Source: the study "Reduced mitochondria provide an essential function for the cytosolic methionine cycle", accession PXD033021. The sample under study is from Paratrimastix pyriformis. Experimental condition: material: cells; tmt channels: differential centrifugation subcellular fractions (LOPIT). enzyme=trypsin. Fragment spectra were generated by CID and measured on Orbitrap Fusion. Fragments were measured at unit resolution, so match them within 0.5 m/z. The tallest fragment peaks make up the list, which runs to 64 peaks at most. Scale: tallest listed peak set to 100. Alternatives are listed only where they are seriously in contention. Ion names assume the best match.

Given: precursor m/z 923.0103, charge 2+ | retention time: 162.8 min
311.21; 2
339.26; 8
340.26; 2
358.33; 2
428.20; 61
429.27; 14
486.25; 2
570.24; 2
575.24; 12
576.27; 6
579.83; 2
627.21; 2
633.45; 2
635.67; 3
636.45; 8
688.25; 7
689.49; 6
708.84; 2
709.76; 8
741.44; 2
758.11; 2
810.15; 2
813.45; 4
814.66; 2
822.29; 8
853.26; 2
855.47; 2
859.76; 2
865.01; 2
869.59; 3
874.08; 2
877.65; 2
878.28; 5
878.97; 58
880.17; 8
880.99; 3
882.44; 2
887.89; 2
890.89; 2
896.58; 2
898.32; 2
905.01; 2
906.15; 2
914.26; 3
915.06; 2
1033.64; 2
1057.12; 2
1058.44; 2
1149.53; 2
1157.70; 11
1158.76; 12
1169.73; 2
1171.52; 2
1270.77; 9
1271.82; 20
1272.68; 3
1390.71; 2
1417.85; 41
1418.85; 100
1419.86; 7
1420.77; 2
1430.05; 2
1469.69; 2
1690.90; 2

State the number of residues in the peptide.
Residue count: 15.

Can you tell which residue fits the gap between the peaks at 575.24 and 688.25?
The gap comes to 113.01. The residue that fits is leucine or isoleucine (L/I), residue mass 113.08.

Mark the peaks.
y4 (428.20), b11 (1417.85), y12-H2O (1271.82), y4 isotope (429.27), y5 (575.24), b9 (1157.70), b10 (1270.77), y6 (688.25), y5 isotope (576.27), b5 (813.45), b1 (358.33)

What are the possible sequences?
(tmt)-QPTAWTGSVLFPQIA - 99%